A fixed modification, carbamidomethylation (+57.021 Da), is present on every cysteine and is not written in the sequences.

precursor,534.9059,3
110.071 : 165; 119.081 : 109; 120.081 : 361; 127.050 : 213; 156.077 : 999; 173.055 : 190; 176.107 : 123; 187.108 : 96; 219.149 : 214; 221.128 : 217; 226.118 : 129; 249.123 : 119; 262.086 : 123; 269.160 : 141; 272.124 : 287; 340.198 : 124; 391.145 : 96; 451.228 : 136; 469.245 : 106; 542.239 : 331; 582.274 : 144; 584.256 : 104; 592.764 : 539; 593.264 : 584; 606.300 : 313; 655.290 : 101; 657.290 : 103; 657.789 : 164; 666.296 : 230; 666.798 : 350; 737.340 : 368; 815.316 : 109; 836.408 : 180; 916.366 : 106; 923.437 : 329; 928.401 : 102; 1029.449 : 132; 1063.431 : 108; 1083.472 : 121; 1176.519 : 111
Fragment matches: 156.077 (y1 +H), 269.160 (y2 +L), 340.198 (y3 +A), 469.245 (y4 +E), 606.300 (y5 +H), 737.340 (y6 +M), 836.408 (y7 +V), 923.437 (y8 +S), 1083.472 (y9 +C), 542.239 (y9 2+), 592.764 (y10 2+ +T), 666.296 (y11 2+ +F), 173.055 (b2 +GD), 272.124 (b3 +V), 451.228 (y4-H2O), 226.118 (y4-H2O 2+), 657.290 (y11-H2O 2+), 187.108 (int. SV), 221.128 (int. FT-CO), 249.123 (int. FT), 262.086 (int. TC), 110.071 (imm(H)), 120.081 (imm(F)), 593.264 (y10 2+ isotope), 657.789 (y11-H2O 2+ isotope), 666.798 (y11 2+ isotope)
Peptide call: GDVFTCSVMHEALH
Assignment confidence: 0.99
Could also be: nothing close
Modifications: only the fixed ones
Elemental formula: C68H103N19O22S2
Calculated mass: 1601.6966 Da
Mass error: -0.5 ppm
Explained intensity: 79%
Cleavages seen: 12 of 13
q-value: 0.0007

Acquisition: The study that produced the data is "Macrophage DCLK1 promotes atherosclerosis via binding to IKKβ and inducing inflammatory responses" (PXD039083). Organism: Homo sapiens. Experimental condition: strain: HEK293T; material: cell lysate immunoprecipitate; genotype: Flag-DCLK1 overexpression; extract: co-immunoprecipitation. Digestion enzyme: trypsin. Mass spectrometer: Q Exactive Plus. Fragmentation method: HCD.